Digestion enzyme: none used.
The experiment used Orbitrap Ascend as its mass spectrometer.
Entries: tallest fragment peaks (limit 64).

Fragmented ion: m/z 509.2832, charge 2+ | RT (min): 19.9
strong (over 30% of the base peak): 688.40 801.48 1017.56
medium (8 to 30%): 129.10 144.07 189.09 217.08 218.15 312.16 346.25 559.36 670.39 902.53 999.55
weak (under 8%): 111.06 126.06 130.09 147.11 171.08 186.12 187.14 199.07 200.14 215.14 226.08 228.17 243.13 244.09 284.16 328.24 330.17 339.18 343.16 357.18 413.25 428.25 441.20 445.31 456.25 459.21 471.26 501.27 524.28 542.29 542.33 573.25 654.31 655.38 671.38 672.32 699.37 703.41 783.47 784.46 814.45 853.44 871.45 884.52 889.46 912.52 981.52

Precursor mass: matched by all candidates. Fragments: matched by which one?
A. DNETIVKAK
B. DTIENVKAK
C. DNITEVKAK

The answer is DTIENVKAK, option B.

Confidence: very high
Fragment annotation: 129.10 -> y1-H2O, 130.09 -> y1-NH3, 147.11 -> y1, 187.14 -> int TI-CO, 189.09 -> a2, 199.07 -> b2-H2O, 200.14 -> y2-H2O, 215.14 -> int TI, 217.08 -> b2, 218.15 -> y2, 226.08 -> int EN-H2O, 228.17 -> int VK, 243.13 -> int IE, 244.09 -> int EN, 312.16 -> b3-H2O, 328.24 -> y3-H2O, 330.17 -> b3, 343.16 -> int ENV, 346.25 -> y3, 357.18 -> int IEN, 413.25 -> int NVKA, 441.20 -> b4-H2O, 445.31 -> y4, 456.25 -> int IENV, 459.21 -> b4, 471.26 -> int ENVK, 542.33 -> y5-NH3, 559.36 -> y5, 573.25 -> b5, 654.31 -> b6-H2O, 670.39 -> y6-H2O, 671.38 -> y6-NH3, 672.32 -> b6, 688.40 -> y6, 783.47 -> y7-H2O, 784.46 -> y7-NH3, 801.48 -> y7, 853.44 -> b8-H2O, 871.45 -> b8, 884.52 -> y8-H2O, 902.53 -> y8, 1017.56 -> precursor